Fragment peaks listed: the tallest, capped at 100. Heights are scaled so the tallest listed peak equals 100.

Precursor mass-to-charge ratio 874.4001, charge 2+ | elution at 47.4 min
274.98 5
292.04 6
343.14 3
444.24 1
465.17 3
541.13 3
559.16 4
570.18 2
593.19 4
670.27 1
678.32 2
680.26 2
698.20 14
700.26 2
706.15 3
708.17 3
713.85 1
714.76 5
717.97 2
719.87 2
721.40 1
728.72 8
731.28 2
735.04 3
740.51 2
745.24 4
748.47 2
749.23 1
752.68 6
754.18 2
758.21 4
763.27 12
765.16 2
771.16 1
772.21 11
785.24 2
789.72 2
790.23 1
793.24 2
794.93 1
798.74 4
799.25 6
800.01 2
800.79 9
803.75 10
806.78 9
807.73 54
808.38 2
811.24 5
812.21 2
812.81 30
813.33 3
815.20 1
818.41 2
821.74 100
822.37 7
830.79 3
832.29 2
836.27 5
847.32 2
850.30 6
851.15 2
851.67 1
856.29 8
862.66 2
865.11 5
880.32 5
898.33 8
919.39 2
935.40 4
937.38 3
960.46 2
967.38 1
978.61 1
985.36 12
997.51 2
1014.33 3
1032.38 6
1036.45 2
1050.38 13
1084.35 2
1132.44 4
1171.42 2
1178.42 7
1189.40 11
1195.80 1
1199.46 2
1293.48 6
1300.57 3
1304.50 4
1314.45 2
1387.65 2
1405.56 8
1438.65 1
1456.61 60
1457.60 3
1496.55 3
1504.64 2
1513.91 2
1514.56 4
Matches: {"GWVTDGFSSLKDYWS": 0.99}
Molecular formula: C82H110N18O25; Theoretical neutral mass: 1746.7890 Da; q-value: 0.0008; Protein match: Apolipoprotein C-III (APOC3, P02656); Position in protein: 61-75; Measured neutral mass: 1746.786 Da; Termini: one end was not made by the enzyme; Order taken from the database: G1-W2
Fragment assignments: y2-NH3 (274.98); y2 (292.04); b3 (343.14); b5-H2O (541.13); b5 (559.16); y5 (698.20); b13^2 (728.72); b7-H2O (745.24); b7 (763.27); y6-H2O (793.24); y6 (811.24); y6 13C (812.21); b14-H2O^2 (812.81); b14^2 (821.74); b8-H2O (832.29); b8 (850.30); b8 13C (851.15); y7-H2O (880.32); y7 (898.33); b9 (937.38); y8 (985.36); b10-H2O (1032.38); b10 (1050.38); y9 (1132.44); y10-H2O (1171.42); b11 (1178.42); y10 (1189.40); b12 (1293.48); y11 (1304.50); y12 (1405.56); b13 (1456.61); b13 13C (1457.60); y13 (1504.64)

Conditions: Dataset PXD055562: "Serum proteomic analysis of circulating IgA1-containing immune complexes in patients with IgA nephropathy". In terms of species, the sample is from Homo sapiens. Sample conditions: material: blood serum; extract: IgA1 immune complex fraction. The proteins had been digested by trypsin. The instrument in this experiment was LTQ Orbitrap Velos. Fragments were measured at unit resolution, so match them within 0.5 m/z.